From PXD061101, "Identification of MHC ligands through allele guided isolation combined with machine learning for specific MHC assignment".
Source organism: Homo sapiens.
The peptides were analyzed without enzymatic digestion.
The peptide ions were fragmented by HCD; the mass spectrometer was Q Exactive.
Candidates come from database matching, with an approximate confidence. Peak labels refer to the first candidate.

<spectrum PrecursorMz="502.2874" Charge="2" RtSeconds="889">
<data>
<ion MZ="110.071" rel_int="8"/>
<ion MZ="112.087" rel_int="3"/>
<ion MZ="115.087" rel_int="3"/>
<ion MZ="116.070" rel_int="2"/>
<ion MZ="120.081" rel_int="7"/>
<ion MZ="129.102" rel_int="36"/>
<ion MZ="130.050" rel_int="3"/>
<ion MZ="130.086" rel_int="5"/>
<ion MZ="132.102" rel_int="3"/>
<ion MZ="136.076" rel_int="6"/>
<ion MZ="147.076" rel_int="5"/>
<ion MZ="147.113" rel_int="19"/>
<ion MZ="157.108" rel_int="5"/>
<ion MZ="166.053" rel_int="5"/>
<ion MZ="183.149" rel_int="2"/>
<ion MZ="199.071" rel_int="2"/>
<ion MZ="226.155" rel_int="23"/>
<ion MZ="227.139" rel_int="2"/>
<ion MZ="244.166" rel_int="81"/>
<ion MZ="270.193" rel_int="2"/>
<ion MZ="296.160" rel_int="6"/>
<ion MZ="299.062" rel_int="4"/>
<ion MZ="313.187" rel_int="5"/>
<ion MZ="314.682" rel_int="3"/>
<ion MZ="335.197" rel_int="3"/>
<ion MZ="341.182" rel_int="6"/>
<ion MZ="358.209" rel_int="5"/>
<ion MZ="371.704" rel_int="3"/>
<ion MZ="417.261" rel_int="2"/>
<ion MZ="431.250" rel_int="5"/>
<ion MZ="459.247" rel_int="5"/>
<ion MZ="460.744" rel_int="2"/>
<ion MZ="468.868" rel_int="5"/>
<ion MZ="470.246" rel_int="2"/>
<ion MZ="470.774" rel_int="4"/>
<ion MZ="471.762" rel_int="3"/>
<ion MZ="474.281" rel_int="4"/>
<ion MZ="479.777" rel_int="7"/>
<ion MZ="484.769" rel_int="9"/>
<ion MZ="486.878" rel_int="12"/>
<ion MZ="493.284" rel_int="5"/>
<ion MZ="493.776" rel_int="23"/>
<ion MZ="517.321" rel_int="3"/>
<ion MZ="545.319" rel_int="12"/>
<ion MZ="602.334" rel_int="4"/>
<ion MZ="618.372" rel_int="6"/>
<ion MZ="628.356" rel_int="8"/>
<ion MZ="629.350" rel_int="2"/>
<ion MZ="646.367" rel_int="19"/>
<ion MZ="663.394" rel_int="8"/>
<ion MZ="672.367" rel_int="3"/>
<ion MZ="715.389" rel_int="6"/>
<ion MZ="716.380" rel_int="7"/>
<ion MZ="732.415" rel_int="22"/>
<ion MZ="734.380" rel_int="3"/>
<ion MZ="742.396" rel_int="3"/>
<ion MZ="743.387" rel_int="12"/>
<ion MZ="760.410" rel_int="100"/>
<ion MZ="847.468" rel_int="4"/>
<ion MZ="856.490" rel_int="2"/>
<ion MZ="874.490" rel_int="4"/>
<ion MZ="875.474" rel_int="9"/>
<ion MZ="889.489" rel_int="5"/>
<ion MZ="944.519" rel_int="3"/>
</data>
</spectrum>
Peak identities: 147.113 -> y1 | 244.166 -> y2 | 358.209 -> y3 | 734.380 -> y7 | 847.468 -> y8 | 270.193 -> b2 | 417.261 -> b3 | 474.281 -> b4 | 545.319 -> b5 | 646.367 -> b6 | 760.410 -> b7 | 129.102 -> y1-H2O | 130.086 -> y1-NH3 | 226.155 -> y2-H2O | 227.139 -> y2-NH3 | 341.182 -> y3-NH3 | 628.356 -> b6-H2O | 314.682 -> b6-H2O 2+ | 742.396 -> b7-H2O | 743.387 -> b7-NH3 | 371.704 -> b7-H2O 2+ | 517.321 -> a5 | 618.372 -> a6 | 732.415 -> a7 | 493.284 -> precursor-H2O 2+ | 493.776 -> precursor-NH3 2+ | 112.087 -> imm. R-NH3 | 120.081 -> imm. F
Hits:
  RLFGATNPK [99%]
Modified residues: none | Share of listed intensity explained: 71% | Cleavages seen: 8 of 8 | Observed mass: 1002.560 Da | Stretches of unproven order: none